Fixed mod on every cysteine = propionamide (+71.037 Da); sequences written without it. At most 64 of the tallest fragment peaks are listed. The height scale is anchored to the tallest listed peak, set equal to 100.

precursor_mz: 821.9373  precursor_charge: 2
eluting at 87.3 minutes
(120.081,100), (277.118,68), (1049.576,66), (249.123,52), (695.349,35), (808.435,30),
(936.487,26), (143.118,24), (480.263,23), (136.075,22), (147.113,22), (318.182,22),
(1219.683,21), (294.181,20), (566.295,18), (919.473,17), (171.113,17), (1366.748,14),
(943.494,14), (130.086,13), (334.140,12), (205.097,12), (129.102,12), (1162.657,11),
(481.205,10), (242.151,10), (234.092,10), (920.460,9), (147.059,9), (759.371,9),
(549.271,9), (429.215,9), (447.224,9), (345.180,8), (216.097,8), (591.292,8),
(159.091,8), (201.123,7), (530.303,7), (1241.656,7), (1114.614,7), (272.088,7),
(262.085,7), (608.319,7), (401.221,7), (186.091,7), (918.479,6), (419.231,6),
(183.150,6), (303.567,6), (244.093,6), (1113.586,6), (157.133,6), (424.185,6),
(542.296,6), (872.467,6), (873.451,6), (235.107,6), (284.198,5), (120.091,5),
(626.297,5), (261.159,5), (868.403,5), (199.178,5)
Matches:
1) FEFGILQLSQWFK, probability 99%
PTMs: none
Molecular formula: C82H115N17O19
Precursor mass error: +2.8 ppm
Bond coverage: 11 of 12
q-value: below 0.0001
What each peak is: 120.081 -> imm(F); 129.102 -> y1-H2O; 130.086 -> y1-NH3; 143.118 -> internal GI-CO; 147.113 -> y1; 159.091 -> imm(W); 171.113 -> internal GI; 201.123 -> internal LS; 205.097 -> internal FG; 216.097 -> internal SQ; 242.151 -> internal LQ; 249.123 -> a2; 277.118 -> b2; 284.198 -> internal GIL; 294.181 -> y2; 318.182 -> internal FGI; 334.140 -> internal EFG; 424.185 -> b3; 447.224 -> internal EFGI; 480.263 -> y3; 481.205 -> b4; 591.292 -> y4-NH3; 608.319 -> y4; 695.349 -> y5; 808.435 -> y6; 918.479 -> y7-H2O; 919.473 -> y7-NH3; 936.487 -> y7; 1049.576 -> y8; 1162.657 -> y9; 1219.683 -> y10; 1366.748 -> y11

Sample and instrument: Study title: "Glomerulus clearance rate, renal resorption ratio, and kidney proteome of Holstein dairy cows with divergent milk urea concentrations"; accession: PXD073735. Sample source (organism): Bos taurus. Conditions of this sample: strain: German Holstein; material: kidney cortex and medulla; medium: total mixed ration, 15% crude protein. Proteins were proteolysed with trypsin. Instrument used: Q Exactive HF.